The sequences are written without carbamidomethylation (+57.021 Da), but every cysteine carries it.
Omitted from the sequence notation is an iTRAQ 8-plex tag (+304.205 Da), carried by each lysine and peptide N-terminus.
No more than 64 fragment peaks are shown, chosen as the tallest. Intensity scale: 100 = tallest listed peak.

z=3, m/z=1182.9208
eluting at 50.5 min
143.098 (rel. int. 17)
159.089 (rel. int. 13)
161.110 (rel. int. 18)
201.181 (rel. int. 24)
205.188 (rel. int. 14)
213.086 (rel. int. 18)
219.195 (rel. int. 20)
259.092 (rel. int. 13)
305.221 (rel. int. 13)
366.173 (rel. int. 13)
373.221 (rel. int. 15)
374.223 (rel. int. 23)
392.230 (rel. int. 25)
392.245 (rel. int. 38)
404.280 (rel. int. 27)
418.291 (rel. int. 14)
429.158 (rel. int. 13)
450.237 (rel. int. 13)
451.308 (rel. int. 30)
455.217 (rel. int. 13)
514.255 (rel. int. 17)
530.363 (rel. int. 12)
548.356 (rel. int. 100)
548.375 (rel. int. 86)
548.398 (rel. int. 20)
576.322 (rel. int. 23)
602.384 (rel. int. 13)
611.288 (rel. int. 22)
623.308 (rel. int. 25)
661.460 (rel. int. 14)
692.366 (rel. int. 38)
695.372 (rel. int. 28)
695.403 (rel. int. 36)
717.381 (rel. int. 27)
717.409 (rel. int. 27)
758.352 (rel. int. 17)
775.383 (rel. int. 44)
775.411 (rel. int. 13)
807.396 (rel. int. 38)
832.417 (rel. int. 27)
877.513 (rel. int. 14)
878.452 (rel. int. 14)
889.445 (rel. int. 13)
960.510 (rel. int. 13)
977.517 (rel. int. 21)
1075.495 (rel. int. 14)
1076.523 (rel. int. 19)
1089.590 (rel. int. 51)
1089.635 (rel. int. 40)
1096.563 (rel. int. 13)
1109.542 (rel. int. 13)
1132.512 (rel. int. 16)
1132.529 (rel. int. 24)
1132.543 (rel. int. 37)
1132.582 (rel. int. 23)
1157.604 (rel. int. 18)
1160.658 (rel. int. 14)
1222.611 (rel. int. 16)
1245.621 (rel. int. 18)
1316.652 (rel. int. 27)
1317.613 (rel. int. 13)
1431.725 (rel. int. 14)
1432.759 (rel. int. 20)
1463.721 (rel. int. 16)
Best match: VGDFVDDGLNGSLETIDGGWVQATTPPQPTR
Confidence in the match: uncertain, 60%
Could also be: nothing close
Observed mass: 3545.741 Da
Matched peaks:
143.098 (rel. int. 17) (unknown)
159.089 (rel. int. 13) (immonium W)
161.110 (rel. int. 18) (unknown)
201.181 (rel. int. 24) (unknown)
205.188 (rel. int. 14) (unknown)
213.086 (rel. int. 18) (unknown)
219.195 (rel. int. 20) (unknown)
259.092 (rel. int. 13) (unknown)
305.221 (rel. int. 13) (unknown)
366.173 (rel. int. 13) (unknown)
373.221 (rel. int. 15) (y3)
374.223 (rel. int. 23) (unknown)
392.230 (rel. int. 25) (unknown)
392.245 (rel. int. 38) (unknown)
404.280 (rel. int. 27) (b1)
418.291 (rel. int. 14) (unknown)
429.158 (rel. int. 13) (unknown)
450.237 (rel. int. 13) (unknown)
451.308 (rel. int. 30) (unknown)
455.217 (rel. int. 13) (unknown)
514.255 (rel. int. 17) (unknown)
530.363 (rel. int. 12) (unknown)
548.356 (rel. int. 100) (unknown)
548.375 (rel. int. 86) (unknown)
548.398 (rel. int. 20) (unknown)
576.322 (rel. int. 23) (b3)
602.384 (rel. int. 13) (unknown)
611.288 (rel. int. 22) (unknown)
623.308 (rel. int. 25) (unknown)
661.460 (rel. int. 14) (unknown)
692.366 (rel. int. 38) (unknown)
695.372 (rel. int. 28) (y6)
695.403 (rel. int. 36) (unknown)
717.381 (rel. int. 27) (unknown)
717.409 (rel. int. 27) (unknown)
758.352 (rel. int. 17) (unknown)
775.383 (rel. int. 44) (unknown)
775.411 (rel. int. 13) (unknown)
807.396 (rel. int. 38) (unknown)
832.417 (rel. int. 27) (unknown)
877.513 (rel. int. 14) (unknown)
878.452 (rel. int. 14) (unknown)
889.445 (rel. int. 13) (unknown)
960.510 (rel. int. 13) (unknown)
977.517 (rel. int. 21) (unknown)
1075.495 (rel. int. 14) (unknown)
1076.523 (rel. int. 19) (unknown)
1089.590 (rel. int. 51) (unknown)
1089.635 (rel. int. 40) (unknown)
1096.563 (rel. int. 13) (y10)
1109.542 (rel. int. 13) (b8)
1132.512 (rel. int. 16) (unknown)
1132.529 (rel. int. 24) (unknown)
1132.543 (rel. int. 37) (unknown)
1132.582 (rel. int. 23) (unknown)
1157.604 (rel. int. 18) (unknown)
1160.658 (rel. int. 14) (unknown)
1222.611 (rel. int. 16) (b9)
1245.621 (rel. int. 18) (unknown)
1316.652 (rel. int. 27) (unknown)
1317.613 (rel. int. 13) (unknown)
1431.725 (rel. int. 14) (unknown)
1432.759 (rel. int. 20) (unknown)
1463.721 (rel. int. 16) (b12-NH3)

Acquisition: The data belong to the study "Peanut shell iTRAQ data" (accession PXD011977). Taxonomy: Arachis hypogaea. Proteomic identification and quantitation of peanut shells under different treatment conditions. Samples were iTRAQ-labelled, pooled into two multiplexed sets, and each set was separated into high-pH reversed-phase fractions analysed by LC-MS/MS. Recorded for this sample: run type: fraction series; material: shell; extract: high-pH reversed-phase peptide fraction; itraq channels: mixed treatment conditions. The sample was digested using trypsin. The mass spectrometer was TripleTOF 5600.